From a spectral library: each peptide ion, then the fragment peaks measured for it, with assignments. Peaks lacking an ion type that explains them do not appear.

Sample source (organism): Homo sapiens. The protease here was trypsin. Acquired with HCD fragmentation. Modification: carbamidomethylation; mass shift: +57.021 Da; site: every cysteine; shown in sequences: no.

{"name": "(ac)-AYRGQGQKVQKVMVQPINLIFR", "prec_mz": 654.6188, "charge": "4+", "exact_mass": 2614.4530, "peaks": [[120.081, 20, "F immonium"], [175.119, 10, "y1"], [228.134, 9, "int. VQ"], [322.187, 10, "y2"], [325.187, 6, "int. VQP"], [433.218, 7, "b3"], [435.271, 17, "y3"], [436.770, 24, "y7^2"], [515.774, 8, "b9^2"], [548.355, 14, "y4"], [579.804, 8, "b10^2"], [614.333, 11, "b16^3"], [618.300, 11, "b5"], [643.851, 9, "b11^2"], [662.398, 90, "y5"], [684.378, 7, "b12-18^2"], [693.388, 14, "b12^2"], [758.908, 11, "b13^2"], [803.382, 16, "b7"], [808.439, 20, "b14^2"], [863.459, 6, "b15-18^2"], [863.960, 9, "b15-17^2"], [872.539, 100, "y7"], [1000.596, 8, "y8"]]}
ID confidence: very high, 99%

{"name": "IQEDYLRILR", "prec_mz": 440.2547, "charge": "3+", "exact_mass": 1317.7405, "peaks": [[136.076, 18, "Y immonium"], [158.093, 2, "y1-17"], [175.119, 18, "y1"], [225.124, 7, "b2-17"], [230.114, 1, "int. QE-28"], [242.150, 8, "b2"], [258.108, 1, "int. QE"], [279.199, 1, "y4^2"], [288.203, 4, "y2"], [335.740, 3, "y5^2"], [401.288, 6, "y3"], [408.759, 1, "y6-17^2"], [417.272, 45, "y6^2"], [466.272, 2, "y7-17^2"], [474.786, 19, "y7^2"], [530.302, 9, "y8-18^2"], [539.307, 94, "y8^2"], [594.331, 25, "y9-18^2"], [594.825, 78, "y9-17^2"], [603.336, 100, "y9^2"], [653.447, 6, "y5-17"], [816.507, 3, "y6-17"], [901.436, 1, "b7-17"], [918.467, 1, "b7"], [931.536, 3, "y7-17"], [1003.553, 2, "a8"], [1014.524, 3, "b8-17"], [1031.554, 4, "b8"]]}
ID confidence: very high, 99%

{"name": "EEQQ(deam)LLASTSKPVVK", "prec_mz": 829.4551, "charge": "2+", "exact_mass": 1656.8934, "peaks": [[129.103, 17, "y1-18"], [130.087, 6, "y1-17"], [147.113, 11, "y1"], [169.134, 5, "int. PV-28"], [197.129, 15, "int. PV"], [215.140, 4, "int. Q(deam)L-28"], [216.134, 5, "int. SK"], [231.097, 3, "a2"], [240.099, 14, "int. EQ-18"], [241.082, 46, "b2-18"], [243.134, 10, "int. Q(deam)L"], [246.181, 19, "y2"], [258.108, 50, "int. EQ"], [259.090, 4, "b2"], [296.197, 13, "int. PVV"], [369.140, 58, "b3-18"], [371.193, 25, "int. QQ(deam)L"], [387.151, 19, "b3"], [424.290, 12, "y4-18"], [442.303, 100, "y4"], [498.184, 57, "b4-18"], [516.195, 21, "b4"], [570.400, 10, "y5"], [601.280, 5, "a5"], [611.268, 26, "b5-18"], [629.281, 19, "b5"], [657.428, 12, "y6"], [691.412, 4, "y13-18^2"], [724.348, 12, "b6-18"], [742.359, 12, "b6"], [758.474, 25, "y7"], [795.383, 3, "b7-18"], [813.398, 5, "b7"], [820.949, 3, "precursor-17^2"], [827.495, 3, "y8-18"], [845.508, 60, "y8"], [898.537, 4, "y9-18"], [916.547, 98, "y9"], [1029.633, 63, "y10"], [1142.713, 27, "y11"], [1271.760, 5, "y12"], [1272.758, 5, "y12 isotope"]]}
ID confidence: very high, 99%